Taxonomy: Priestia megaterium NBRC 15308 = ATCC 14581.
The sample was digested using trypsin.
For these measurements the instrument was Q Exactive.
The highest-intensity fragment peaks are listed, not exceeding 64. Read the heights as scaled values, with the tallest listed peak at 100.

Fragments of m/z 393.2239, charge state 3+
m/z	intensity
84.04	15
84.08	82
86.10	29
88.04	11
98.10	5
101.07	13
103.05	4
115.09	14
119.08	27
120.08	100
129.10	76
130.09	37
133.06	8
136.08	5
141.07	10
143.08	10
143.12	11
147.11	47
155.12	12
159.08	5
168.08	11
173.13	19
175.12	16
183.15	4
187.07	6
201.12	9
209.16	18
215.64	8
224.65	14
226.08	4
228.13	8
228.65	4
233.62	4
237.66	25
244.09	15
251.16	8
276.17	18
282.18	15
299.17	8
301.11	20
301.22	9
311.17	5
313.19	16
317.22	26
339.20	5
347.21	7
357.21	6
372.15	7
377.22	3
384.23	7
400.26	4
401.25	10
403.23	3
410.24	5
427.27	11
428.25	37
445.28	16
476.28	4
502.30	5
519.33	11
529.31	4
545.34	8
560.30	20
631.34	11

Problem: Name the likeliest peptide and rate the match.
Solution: FKTVAADQGIK [very high]

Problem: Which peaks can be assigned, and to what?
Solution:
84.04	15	imm Q-NH3
84.08	82	imm K-NH3
86.10	29	imm L/I
88.04	11	imm D
98.10	5	unknown
101.07	13	imm Q
103.05	4	unknown
115.09	14	unknown
119.08	27	unknown
120.08	100	imm F
129.10	76	y1-H2O+
130.09	37	y1-NH3+
133.06	8	unknown
136.08	5	unknown
141.07	10	unknown
143.08	10	unknown
143.12	11	unknown
147.11	47	y1+
155.12	12	unknown
159.08	5	unknown
168.08	11	unknown
173.13	19	unknown
175.12	16	unknown
183.15	4	unknown
187.07	6	unknown
201.12	9	unknown
209.16	18	unknown
215.64	8	unknown
224.65	14	unknown
226.08	4	unknown
228.13	8	unknown
228.65	4	unknown
233.62	4	unknown
237.66	25	unknown
244.09	15	unknown
251.16	8	unknown
276.17	18	b2+
282.18	15	unknown
299.17	8	int(QGI)
301.11	20	int(DQG)
301.22	9	unknown
311.17	5	unknown
313.19	16	unknown
317.22	26	y3+
339.20	5	unknown
347.21	7	unknown
357.21	6	unknown
372.15	7	int(ADQG)
377.22	3	b3+
384.23	7	unknown
400.26	4	int(KTVA)
401.25	10	unknown
403.23	3	unknown
410.24	5	unknown
427.27	11	y4-H2O+
428.25	37	y4-NH3+
445.28	16	y4+
476.28	4	b4+
502.30	5	unknown
519.33	11	unknown
529.31	4	b5-H2O+
545.34	8	unknown
560.30	20	y5+
631.34	11	y6+

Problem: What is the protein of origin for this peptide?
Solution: Dihydrolipoamide acetyltransferase component of pyruvate dehydrogenase complex (pdhC, A0A0B6AUJ8), residues 247 to 257.

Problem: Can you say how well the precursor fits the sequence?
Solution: Error in ppm: -0.3 (calculated m/z 393.2240).

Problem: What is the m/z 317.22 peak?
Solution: m/z 317.22 corresponds to y3+, i.e. the last 3 residues (GIK), charge 1+.

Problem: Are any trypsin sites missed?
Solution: The enzyme failed to cut after K2, giving a count of 1.